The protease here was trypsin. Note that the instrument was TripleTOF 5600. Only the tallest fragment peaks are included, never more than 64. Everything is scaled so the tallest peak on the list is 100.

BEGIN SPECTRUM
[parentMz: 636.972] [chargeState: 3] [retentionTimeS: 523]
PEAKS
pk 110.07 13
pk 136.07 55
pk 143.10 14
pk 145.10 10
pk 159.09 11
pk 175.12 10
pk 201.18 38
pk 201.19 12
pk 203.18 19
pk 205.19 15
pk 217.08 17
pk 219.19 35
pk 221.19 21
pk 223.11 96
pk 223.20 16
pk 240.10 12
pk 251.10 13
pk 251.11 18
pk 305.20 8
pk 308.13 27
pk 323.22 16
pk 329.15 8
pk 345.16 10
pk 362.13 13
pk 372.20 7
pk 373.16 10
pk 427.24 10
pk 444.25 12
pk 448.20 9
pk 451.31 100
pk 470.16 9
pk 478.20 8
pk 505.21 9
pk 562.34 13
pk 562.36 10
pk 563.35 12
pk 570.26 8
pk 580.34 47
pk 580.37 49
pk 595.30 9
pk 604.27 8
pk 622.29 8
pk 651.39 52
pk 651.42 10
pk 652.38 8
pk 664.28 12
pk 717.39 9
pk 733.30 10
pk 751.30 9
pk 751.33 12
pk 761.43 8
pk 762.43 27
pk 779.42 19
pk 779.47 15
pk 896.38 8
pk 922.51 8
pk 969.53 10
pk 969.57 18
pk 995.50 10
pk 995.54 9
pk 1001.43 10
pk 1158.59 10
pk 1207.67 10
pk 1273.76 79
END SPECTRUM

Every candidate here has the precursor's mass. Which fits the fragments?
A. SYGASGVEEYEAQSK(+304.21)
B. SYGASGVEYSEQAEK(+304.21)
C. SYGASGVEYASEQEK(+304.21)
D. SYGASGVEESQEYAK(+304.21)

Option B: SYGASGVEYSEQAEK(+304.21). b and y ions matched to peaks: 6 for A, 11 for B, 8 for C and 6 for D.

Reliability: near certain
What each peak is: imm Y 136.07 | int(SE) 217.08 | a2 223.11 | b2 251.11 | b3 308.13 | int(EQA) 329.15 | y1 451.31 | b6-H2O 505.21 | y2-H2O 562.36 | y2 580.37 | b7-H2O 604.27 | b7 622.29 | y3 651.39 | b8 751.33 | y4-NH3 762.43 | y4 779.47 | b9-H2O 896.38 | y6 995.54 | b10 1001.43 | y7 1158.59